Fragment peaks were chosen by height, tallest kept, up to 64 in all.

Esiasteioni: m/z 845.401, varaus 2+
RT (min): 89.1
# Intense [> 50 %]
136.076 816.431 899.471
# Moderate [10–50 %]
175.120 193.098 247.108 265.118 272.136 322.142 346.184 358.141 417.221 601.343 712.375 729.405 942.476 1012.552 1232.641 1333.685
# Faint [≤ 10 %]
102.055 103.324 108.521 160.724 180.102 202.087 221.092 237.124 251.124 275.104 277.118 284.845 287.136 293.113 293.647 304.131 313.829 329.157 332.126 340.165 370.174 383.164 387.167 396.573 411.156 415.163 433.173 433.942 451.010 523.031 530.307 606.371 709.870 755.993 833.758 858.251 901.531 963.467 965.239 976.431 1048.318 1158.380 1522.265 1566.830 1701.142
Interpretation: EYTGYLM[Oxidation]SQAIAGNR
Confidence: 0.99
Elemental formula: C72H112N20O25S
Explained intensity: 67%
Bond coverage: 9 of 14
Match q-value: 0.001
From protein: Uncharacterized protein (MGAL_10B022570, A0A8B6FWD5)
Protein positions: 30-44
Species: Mytilus galloprovincialis
Precursor neutral mass: 1688.787 Da
Fragment matches: 102.055 is a1 | 136.076 is Y immonium | 175.120 is y1 | 193.098 is internal GY-CO | 221.092 is internal GY | 265.118 is a2 | 272.136 is y2-NH3 | 275.104 is b2-H2O | 287.136 is internal SQA | 293.113 is b2 | 304.131 is internal YTG-H2O | 322.142 is internal YTG | 329.157 is y3-NH3 | 346.184 is y3 | 417.221 is y4 | 433.173 is b4-H2O | 530.307 is y5 | 601.343 is y6 | 712.375 is y7-NH3 | 729.405 is y7 | 816.431 is y8 | 899.471 is y9-CH4SO | 963.467 is y9 | 1012.552 is y10-CH4SO | 1232.641 is y12-CH4SO | 1333.685 is y13-CH4SO

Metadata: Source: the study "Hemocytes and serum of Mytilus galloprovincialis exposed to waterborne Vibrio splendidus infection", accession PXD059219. The analysed material came from Mytilus galloprovincialis. Conditions of this sample: run type: fraction series; material: hemocytes; tmt mix: 5 control and 5 Vibrio splendidus infected pools; fraction: high pH fraction 2. Protease: trypsin. Mass spectrometer used: LTQ Orbitrap Elite.